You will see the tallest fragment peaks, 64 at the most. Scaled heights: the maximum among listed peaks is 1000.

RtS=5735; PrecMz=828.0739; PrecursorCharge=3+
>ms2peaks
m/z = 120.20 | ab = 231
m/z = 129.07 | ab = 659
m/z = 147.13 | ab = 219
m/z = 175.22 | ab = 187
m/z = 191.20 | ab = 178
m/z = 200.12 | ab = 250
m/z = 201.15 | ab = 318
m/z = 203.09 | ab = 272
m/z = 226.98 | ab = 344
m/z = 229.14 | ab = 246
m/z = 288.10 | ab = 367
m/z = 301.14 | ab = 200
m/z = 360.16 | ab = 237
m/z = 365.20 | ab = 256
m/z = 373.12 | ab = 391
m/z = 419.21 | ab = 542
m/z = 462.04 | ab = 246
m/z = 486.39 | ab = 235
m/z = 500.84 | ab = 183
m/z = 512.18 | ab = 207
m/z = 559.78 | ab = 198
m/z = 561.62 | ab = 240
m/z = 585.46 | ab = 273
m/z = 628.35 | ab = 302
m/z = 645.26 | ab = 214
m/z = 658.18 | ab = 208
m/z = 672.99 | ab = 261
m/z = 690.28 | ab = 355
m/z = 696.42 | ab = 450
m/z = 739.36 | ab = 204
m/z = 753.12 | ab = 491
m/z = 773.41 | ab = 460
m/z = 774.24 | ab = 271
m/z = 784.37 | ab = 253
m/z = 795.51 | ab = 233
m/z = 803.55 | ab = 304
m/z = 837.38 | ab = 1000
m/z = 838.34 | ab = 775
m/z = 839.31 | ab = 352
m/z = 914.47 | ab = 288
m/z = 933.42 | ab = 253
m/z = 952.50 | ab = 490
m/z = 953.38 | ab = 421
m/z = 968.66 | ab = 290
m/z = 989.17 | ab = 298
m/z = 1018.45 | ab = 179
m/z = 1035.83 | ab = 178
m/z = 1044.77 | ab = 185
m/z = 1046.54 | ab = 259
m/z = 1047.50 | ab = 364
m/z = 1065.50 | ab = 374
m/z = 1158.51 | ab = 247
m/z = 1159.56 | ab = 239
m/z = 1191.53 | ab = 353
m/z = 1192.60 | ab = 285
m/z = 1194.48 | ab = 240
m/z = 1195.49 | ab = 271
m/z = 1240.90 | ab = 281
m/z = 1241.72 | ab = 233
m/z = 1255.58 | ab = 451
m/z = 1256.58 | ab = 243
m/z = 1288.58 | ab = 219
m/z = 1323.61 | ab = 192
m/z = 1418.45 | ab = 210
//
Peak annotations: 120.20: F immonium, 129.07: y(1)-H2O, 147.13: y(1), 200.12: y(2)-H2O, 201.15: b(2)-H2O or y(2)-NH3, 288.10: b(5)(2+), 365.20: y(3), 419.21: y(7)(2+), 645.26: b(11)(2+), 690.28: b(6), 803.55: b(7), 837.38: y(7), 914.47: b(8)-H2O, 952.50: y(8), 1018.45: a(9), 1046.54: b(9), 1047.50: y(9)-H2O, 1065.50: y(9), 1194.48: y(10), 1288.58: b(11), 1323.61: y(11)
Proposed peptide: AFKDIDIENLEELDPDFIM(+15.99)AK (almost certain, 99%)
Modifications: oxidation on M19
Formula: C111H172N24O38S
Calculated monoisotopic mass: 2481.1985 Da
Intensity explained: 37%
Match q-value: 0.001

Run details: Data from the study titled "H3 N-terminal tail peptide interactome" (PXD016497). Sample species: Xenopus laevis. Recorded for this sample: material: egg extract; extract: biotinylated H3.3 N-terminal tail peptide pull-down, streptavidin beads. Digested with trypsin. Spectra were acquired by HCD fragmentation; the instrument was Orbitrap Fusion. Low-resolution MS/MS; allow 0.5 m/z on fragment masses.